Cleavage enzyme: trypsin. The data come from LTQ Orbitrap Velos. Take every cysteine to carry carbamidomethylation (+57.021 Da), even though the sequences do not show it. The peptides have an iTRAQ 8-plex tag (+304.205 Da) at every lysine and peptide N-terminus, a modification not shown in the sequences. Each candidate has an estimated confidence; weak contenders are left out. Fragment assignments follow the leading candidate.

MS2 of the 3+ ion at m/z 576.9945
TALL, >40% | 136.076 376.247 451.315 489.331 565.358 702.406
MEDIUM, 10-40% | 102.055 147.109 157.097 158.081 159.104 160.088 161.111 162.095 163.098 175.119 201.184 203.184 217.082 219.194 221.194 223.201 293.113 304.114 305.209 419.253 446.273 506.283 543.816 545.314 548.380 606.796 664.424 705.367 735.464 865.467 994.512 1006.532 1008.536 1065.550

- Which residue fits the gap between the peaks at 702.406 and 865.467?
  The distance between the peaks is 163.061, which fits the residue mass of tyrosine (Y), 163.063.

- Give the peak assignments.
  451.315 y1, 565.358 y2, 664.424 y3, 735.464 y4, 419.253 b1, 506.283 b2, 702.406 b4, 865.467 b5, 994.512 b6, 1065.550 b7, 293.113 int YE, 102.055 imm E, 136.076 imm Y, 305.209 intact tag

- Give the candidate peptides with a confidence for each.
  NSPVYEAVNK [near certain]

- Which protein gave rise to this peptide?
  Uncharacterized protein (PTTT1_LOCUS31991, A0A8J9TQY4), residues 164 to 173.